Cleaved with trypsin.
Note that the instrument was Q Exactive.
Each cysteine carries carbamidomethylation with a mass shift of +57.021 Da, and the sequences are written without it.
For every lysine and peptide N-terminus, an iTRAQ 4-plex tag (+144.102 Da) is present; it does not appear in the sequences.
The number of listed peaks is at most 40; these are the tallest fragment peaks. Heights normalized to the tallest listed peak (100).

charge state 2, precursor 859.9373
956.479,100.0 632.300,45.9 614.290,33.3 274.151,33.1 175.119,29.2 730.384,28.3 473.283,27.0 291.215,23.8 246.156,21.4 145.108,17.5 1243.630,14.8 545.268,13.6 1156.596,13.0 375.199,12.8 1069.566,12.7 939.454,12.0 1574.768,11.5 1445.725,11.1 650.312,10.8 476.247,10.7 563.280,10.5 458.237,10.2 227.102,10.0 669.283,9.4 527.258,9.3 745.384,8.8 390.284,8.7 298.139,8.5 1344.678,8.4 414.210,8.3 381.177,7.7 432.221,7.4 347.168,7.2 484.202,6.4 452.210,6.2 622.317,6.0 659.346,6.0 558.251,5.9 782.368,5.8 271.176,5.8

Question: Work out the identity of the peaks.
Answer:
mz,ion
175.119,y1
473.283,y4
659.346,y6
730.384,y7
956.479,y9
1069.566,y10
1156.596,y11
1243.630,y12
622.317,y12^2
1344.678,y13
1445.725,y14
274.151,b1
375.199,b2
476.247,b3
563.280,b4
650.312,b5
271.176,y2-NH3
939.454,y9-NH3
458.237,b3-H2O
545.268,b4-H2O
632.300,b5-H2O
745.384,b6-H2O
246.156,a1
227.102,PE internal
298.139,PEA internal
484.202,PEAGE internal
145.108,whole tag

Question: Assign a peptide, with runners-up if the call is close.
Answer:
1. ETTSSIPEAGEGQIR: 99%